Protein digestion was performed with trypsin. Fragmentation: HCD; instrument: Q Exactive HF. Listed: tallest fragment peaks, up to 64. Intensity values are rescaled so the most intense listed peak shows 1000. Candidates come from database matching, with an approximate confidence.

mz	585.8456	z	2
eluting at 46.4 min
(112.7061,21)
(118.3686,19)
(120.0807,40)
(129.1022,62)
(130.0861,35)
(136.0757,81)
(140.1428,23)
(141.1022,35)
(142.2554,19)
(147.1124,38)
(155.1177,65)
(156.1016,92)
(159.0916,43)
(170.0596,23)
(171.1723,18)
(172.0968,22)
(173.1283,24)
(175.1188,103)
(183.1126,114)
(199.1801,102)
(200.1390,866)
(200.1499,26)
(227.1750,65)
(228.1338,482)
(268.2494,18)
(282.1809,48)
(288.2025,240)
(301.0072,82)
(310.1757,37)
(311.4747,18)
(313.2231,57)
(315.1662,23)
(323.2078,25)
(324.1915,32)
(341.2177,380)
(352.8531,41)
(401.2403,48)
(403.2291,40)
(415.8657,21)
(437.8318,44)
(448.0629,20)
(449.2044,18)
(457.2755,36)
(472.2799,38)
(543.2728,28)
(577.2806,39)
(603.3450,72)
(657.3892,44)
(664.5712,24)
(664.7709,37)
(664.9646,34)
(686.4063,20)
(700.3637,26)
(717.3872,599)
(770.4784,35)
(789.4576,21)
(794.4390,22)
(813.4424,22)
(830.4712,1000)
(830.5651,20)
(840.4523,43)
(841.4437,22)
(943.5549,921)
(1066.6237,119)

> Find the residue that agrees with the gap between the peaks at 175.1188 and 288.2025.
The observed gap, 113.0837, agrees with the residue mass of leucine or isoleucine (L/I), 113.0841.

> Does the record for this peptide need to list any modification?
Yes. Present: lactylation on K6.

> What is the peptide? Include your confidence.
NLLINK(lac)DIR
Match confidence: probable
Also possible: none

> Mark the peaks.
175.1188 = y1; 288.2025 = y2; 403.2291 = y3; 603.3450 = y4; 717.3872 = y5; 830.4712 = y6; 943.5549 = y7; 472.2799 = y7^2; 228.1338 = b2; 341.2177 = b3; 700.3637 = y5-17; 813.4424 = y6-17; 323.2078 = b3-18; 324.1915 = b3-17; 200.1390 = a2; 313.2231 = a3; 199.1801 = internal-LL-28; 227.1750 = internal-LL; 315.1662 = internal-NK(lac); 543.2728 = internal-INK(lac)D

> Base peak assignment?
The signal at m/z 830.4712 is annotated y6: the last 6 residues (INKDIR), charge 1+.

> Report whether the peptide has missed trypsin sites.
Missed sites: 0.

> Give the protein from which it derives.
Calreticulin (LOC113214535, A0A6J1TDB1, Frankliniella occidentalis), residues 153 to 161 (other genes whose proteins hold it: 1).

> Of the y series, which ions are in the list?
y1, y2, y3, y4, y5, y6 and y7.